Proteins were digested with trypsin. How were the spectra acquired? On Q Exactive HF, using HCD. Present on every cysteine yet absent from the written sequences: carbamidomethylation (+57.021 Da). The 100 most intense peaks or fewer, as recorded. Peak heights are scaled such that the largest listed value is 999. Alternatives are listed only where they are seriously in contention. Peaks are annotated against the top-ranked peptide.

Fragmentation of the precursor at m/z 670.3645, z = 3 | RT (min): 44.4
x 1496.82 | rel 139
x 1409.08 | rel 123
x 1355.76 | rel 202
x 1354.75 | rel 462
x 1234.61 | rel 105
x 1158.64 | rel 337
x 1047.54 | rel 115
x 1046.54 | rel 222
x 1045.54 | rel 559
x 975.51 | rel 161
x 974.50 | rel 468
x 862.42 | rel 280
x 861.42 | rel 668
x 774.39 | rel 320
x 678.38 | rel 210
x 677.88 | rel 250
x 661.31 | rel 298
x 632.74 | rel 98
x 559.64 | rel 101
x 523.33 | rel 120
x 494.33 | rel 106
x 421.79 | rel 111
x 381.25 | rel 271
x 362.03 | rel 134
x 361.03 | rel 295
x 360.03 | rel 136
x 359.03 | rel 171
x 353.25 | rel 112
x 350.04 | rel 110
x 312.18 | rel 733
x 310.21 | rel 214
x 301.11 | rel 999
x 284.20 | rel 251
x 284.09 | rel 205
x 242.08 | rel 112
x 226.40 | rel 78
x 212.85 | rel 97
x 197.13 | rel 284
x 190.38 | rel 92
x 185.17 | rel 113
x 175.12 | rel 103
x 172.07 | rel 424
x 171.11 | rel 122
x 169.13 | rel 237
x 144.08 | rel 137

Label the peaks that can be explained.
{"175.12": "y1 +R", "312.18": "y2 +H", "661.31": "y5 +SFD", "774.39": "y6 +L", "861.42": "y7 +S", "974.50": "y8 +L", "1045.54": "y9 +A", "1158.64": "y10 +L", "1354.75": "y12 +PV", "677.88": "y12 2+", "1496.82": "y14 +AA", "172.07": "b2 +NG", "301.11": "b3 +E", "284.09": "b3-NH3", "144.08": "a2", "169.13": "internal PV-CO", "171.11": "internal VA", "197.13": "internal PV", "284.20": "internal IVA", "310.21": "internal PVL", "381.25": "internal APVL", "494.33": "internal PVLAL", "678.38": "y12 2+ 13C", "862.42": "y7 13C", "975.51": "y8 13C", "1046.54": "y9 13C", "1047.54": "y9 13C2", "1355.76": "y12 13C"}

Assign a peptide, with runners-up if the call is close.
NGEIVAAPVLALSLSFDHR
Confidence: 0.99

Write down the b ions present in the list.
b2 and b3.

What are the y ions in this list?
y1, y2, y5, y6, y7, y8, y9, y10, y12 and y14.